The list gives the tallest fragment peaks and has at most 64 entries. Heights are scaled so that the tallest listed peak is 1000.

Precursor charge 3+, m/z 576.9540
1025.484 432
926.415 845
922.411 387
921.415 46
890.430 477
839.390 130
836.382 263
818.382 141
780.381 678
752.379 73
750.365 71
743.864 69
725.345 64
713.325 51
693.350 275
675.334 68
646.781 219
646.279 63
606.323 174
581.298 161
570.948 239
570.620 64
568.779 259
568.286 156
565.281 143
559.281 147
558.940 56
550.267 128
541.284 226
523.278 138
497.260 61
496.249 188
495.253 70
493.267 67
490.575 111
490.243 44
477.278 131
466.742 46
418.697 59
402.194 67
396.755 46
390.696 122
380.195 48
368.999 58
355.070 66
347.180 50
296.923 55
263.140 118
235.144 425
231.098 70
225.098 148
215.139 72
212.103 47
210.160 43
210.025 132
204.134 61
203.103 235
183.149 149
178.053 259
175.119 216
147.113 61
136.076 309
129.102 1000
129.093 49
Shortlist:
1. ELHSTPNGLSSESSRK: 0.99
PTMs: none | Elemental formula: C70H117N23O28 | Monoisotopic mass: 1727.8438 Da | Error: -2.1 ppm | Matched intensity: 36% | Source protein: BTB/POZ domain-containing protein KCTD17 (KCTD17, Q8N5Z5) | Precursor neutral mass: 1727.840 Da
Peak assignments: y1 = 147.113, y4 = 477.278, y5 = 606.323, y6 = 693.350, y6^2+ = 347.180, y7 = 780.381, y7^2+ = 390.696, y11^2+ = 581.298, y13^2+ = 675.334, y14^2+ = 743.864, y14^3+ = 496.249, b3 = 380.195, b8 = 836.382, b8^2+ = 418.697, y1-18 = 129.102, y9-18^2+ = 466.742, b5-18 = 550.267, b8-18 = 818.382, a2 = 215.139, precursor-18^3+ = 570.948

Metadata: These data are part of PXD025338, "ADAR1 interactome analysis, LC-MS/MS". Organism of origin: Homo sapiens. The sample: strain: HEK-293T; material: cells. Digestion protease: trypsin. Measured on Q Exactive (HCD).